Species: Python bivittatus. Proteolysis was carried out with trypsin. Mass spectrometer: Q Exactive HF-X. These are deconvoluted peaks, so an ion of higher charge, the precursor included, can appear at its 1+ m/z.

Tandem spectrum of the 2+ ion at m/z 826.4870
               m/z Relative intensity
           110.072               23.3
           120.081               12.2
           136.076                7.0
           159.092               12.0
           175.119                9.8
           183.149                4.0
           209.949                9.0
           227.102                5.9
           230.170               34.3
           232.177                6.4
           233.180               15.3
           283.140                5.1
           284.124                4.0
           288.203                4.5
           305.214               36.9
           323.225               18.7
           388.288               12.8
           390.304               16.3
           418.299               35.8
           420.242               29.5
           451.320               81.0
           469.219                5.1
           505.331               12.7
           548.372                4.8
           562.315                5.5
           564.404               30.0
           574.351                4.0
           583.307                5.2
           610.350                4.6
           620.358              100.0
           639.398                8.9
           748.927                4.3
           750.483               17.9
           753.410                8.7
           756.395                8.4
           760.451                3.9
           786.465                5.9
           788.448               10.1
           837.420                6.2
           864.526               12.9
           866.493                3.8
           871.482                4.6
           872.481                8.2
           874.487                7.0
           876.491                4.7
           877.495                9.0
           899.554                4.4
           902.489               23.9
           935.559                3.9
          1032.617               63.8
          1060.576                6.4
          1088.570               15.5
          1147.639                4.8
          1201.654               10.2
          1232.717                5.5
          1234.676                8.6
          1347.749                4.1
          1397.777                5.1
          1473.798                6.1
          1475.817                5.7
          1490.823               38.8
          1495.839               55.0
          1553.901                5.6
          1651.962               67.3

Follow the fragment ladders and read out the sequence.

The precursor, m/z 826.4870 with charge state 2+, has neutral mass 1650.959 Da.

The y-ion series, read from the C-terminus, with a start of 19.018 (water plus a proton):
y1 451.320: +432.302 = K(+304.21)
y2 564.404: +113.084 = L/I
y3 750.483: +186.079 = W
y4 864.526: +114.043 = N
y5 935.559: +71.033 = A
y6 1032.617: +97.058 = P
y7 1147.639: +115.022 = D
y8 1234.676: +87.037 = S
Remaining mass between the last y ion and MH+: 417.29 = L/I with the terminal +304.21

b ladder as read from the N-terminus, with a proton (1.007) as the base:
b1 418.299: +417.292 = L/I with the terminal +304.21
b2 505.331: +87.032 = S
b3 620.358: +115.027 = D
b5 788.448: +168.090 = a mass that would fit A + P
b6 902.489: +114.041 = N
b7 1088.570: +186.081 = W
b8 1201.654: +113.084 = L/I
Whole peptide (MH+, less water) minus the last b ion: 432.30 = K(+304.21)

Peptide: [TMTpro]-LSDPANWLK[TMTpro] | calculated mass: 1650.959 Da. Note that the steps do not separate L from I.

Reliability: 0.99
Ion assignments: y1 = 451.32; y2 = 564.40; y3 = 750.48; y4 = 864.53; y5 = 935.56; y6 = 1032.62; y7 = 1147.64; y8 = 1234.68; b1 = 418.30; b2 = 505.33; b3 = 620.36; b5 = 788.45; b6 = 902.49; b7 = 1088.57; b8 = 1201.65; a1 = 390.30; a5 = 760.45; a7 = 1060.58; parent = 1651.96; internal PAN = 283.14; internal DPA = 284.12; internal PANW = 469.22; Imm-W = 159.09; whole tag = 305.21